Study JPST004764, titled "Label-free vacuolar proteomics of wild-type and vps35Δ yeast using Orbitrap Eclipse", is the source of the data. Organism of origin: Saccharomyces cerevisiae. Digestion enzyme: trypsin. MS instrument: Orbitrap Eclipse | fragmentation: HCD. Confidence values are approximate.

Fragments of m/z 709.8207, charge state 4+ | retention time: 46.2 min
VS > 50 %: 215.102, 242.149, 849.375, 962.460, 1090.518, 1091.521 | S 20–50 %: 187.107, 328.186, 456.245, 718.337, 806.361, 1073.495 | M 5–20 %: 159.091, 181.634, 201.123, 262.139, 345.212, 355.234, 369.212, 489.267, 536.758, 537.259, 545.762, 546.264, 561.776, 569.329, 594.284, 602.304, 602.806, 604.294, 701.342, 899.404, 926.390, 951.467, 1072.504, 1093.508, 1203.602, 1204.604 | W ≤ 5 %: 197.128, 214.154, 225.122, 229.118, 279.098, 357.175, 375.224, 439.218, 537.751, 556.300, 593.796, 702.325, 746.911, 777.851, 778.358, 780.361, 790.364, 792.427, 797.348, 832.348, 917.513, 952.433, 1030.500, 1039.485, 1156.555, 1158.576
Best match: IENYQYDLWGDSTETNDHVMHLR
Match probability: 0.90
Mods: none; Elemental formula: C123H178N34O42S; Precursor mass error: -0.8 ppm; Bond coverage: 9 of 22; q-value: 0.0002; Taxon: Saccharomyces cerevisiae; Precursor neutral mass: 2835.254 Da
Fragment annotation: 159.091 = Imm-W, 225.122 = b2-H2O, 328.186 = y5²⁺, 357.175 = b3, 556.300 = y4, 561.776 = y9²⁺, 777.851 = y13²⁺, 778.358 = y13²⁺ 13C, 792.427 = y6, 797.348 = y14-H2O²⁺, 806.361 = y14²⁺, 899.404 = y15²⁺, 926.390 = b7, 1039.485 = b8
Likely co-fragmented peptide: DVIQIMNDNIDK (2+, m/z 709.35): 215.102 = b2, 262.139 = y2, 375.224 = y3, 456.245 = b4, 489.267 = y4, 569.329 = b5, 604.294 = y5, 718.337 = y6, 849.375 = y7, 962.460 = y8, 1090.518 = y9, 1203.602 = y10